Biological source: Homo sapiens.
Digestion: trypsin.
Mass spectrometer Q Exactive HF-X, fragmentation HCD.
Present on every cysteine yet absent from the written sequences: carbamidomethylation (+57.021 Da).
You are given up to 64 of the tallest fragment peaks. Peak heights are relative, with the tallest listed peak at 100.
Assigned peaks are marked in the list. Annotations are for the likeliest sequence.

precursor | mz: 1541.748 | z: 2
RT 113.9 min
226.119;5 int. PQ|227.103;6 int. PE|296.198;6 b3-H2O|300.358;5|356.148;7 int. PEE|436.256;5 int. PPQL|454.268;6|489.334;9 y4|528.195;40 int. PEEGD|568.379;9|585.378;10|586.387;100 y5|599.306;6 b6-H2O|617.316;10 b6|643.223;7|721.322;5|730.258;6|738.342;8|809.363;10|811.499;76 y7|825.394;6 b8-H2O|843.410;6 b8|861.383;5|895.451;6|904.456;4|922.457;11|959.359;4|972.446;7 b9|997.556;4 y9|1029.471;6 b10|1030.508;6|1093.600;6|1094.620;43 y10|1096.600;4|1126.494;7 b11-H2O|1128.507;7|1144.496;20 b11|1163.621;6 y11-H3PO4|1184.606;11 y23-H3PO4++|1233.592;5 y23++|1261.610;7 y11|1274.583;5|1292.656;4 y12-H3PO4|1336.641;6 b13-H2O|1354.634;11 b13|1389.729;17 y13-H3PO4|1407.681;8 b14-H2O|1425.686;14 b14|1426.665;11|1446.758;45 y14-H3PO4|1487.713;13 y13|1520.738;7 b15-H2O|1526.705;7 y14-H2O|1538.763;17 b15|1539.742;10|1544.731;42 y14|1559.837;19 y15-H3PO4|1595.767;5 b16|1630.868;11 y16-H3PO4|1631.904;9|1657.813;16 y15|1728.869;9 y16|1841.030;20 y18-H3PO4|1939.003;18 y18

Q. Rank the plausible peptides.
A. LSLTSDPEEGDPLALGPES[+79.9663]PGEPQPPQLK[+4.0251] (99%)

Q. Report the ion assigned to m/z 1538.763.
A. mz=1538.763; ion=b15; description=the first 15 residues (LSLTSDPEEGDPLAL), charge 1+

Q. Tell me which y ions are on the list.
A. y4, y5, y7, y9, y10, y11, y13, y14, y15, y16, y18 and y23.